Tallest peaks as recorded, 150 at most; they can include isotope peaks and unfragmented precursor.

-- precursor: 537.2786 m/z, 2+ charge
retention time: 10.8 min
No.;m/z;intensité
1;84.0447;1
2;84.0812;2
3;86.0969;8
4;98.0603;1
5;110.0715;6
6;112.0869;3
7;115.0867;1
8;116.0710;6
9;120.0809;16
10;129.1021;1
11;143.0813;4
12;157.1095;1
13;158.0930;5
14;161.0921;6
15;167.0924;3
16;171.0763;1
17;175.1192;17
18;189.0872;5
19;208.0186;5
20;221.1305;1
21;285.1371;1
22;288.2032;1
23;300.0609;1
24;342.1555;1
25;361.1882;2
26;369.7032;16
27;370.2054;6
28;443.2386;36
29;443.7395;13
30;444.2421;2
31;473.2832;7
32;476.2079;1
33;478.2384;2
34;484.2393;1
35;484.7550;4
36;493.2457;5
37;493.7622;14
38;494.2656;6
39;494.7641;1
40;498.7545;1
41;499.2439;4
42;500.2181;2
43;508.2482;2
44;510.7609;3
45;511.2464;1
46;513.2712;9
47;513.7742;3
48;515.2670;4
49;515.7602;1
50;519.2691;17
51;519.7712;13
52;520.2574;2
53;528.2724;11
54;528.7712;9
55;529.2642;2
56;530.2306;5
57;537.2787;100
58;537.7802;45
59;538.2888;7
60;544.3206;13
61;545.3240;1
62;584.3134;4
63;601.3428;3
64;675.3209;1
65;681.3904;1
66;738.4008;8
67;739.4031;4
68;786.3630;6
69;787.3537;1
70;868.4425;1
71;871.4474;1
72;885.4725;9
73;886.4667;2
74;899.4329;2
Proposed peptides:
1) STFH[Carbamidomethyl]AGQLR	high
Modifications: carbamidomethylation on H4 | Mass error: +1.2 ppm | Matched intensity: 76% | Bond coverage: 7 of 8 | Observed mass: 1072.543 Da | Order taken from the database: G6-Q7
Fragment annotation: 84.04 imm. Q-NH3, 86.10 imm. L/I, 110.07 imm. H, 112.09 imm. R-NH3, 120.08 imm. F, 157.11 y1-H2O, 158.09 y1-NH3, 161.09 a2, 171.08 b2-H2O, 175.12 y1, 189.09 b2, 288.20 y2, 342.16 FH[Carbamidomethyl] internal, 361.19 y6-NH3++, 369.70 y6++, 370.21 y6++ iso1, 443.24 y7++, 443.74 y7++ iso1, 444.24 y7++ iso2, 473.28 y4, 484.76 y8-H2O++, 493.76 y8++, 494.27 y8++ iso1, 494.76 y8++ iso2, 528.27 p-H2O++, 528.77 p-H2O++ iso1, 530.23 b4, 537.28 p++, 537.78 p++ iso1, 544.32 y5, 545.32 y5 iso1, 738.40 y6, 739.40 y6 iso1, 868.44 y7-NH3, 871.45 a8, 885.47 y7, 899.43 b8

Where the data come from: This one is from Homo sapiens. Experimental condition: strain: 293A; material: immunopurified MARK2 gel band from transfected cells; genotype: MARK2-K82R (kinase inactive) overexpression. Proteolysis was carried out with trypsin. Spectra were recorded on Q Exactive HF using HCD fragmentation.